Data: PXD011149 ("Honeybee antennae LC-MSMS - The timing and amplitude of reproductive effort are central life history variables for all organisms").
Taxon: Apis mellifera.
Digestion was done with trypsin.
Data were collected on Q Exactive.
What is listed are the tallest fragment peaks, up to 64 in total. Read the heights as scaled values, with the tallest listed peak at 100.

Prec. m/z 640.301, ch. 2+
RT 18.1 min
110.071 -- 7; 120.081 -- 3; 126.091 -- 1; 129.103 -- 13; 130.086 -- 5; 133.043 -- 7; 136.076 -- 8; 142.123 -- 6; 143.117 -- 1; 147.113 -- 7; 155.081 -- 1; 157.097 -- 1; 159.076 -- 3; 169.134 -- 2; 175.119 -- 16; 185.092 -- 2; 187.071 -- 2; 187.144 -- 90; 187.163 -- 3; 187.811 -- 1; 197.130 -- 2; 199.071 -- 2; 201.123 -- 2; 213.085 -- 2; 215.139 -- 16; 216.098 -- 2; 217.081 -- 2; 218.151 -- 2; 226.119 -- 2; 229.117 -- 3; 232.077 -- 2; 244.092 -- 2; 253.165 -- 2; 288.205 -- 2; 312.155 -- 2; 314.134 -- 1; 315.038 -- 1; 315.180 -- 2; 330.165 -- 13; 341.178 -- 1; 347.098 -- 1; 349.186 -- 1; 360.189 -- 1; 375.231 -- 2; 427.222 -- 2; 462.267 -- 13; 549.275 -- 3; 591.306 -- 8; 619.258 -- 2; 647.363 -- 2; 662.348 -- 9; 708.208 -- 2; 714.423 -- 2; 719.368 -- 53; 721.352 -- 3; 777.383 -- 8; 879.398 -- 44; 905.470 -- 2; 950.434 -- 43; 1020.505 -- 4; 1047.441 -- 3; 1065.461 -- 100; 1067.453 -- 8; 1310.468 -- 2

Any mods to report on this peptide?
Yes, namely carbamidomethylation on C5.

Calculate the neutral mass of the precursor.
A neutral mass of 1278.587 Da follows from (m/z − 1.00728) × 2.

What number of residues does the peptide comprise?
It has 12 residues.

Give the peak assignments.
y1 175.119
y2 288.205
y3 375.231
y4 462.267
y5 591.306
y6 662.348
y7 719.368
y7++ 360.189
y8 879.398
y9 950.434
y10 1065.461
b2 215.139
b3 330.165
b2-H2O 197.130
b3-H2O 312.155
a2 187.144
internal DA-CO 159.076
internal DA 187.071
internal ES-H2O 199.071
internal SI 201.123
internal ES 217.081
internal ID 229.117
internal AC[Carbamidomethyl] 232.077
C(cam) immonium 133.043

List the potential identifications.
TIDAC[Carbamidomethyl]GAESSIR [secure]

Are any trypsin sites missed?
None were missed.

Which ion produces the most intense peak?
m/z: 1065.461 | Ion: y10 | Description: the last 10 residues (DACGAESSIR), charge 1+

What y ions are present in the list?
y1, y2, y3, y4, y5, y6, y7, y8, y9 and y10.

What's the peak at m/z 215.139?
The signal at m/z 215.139 corresponds to b2, namely the first 2 residues (TI), charge 1+.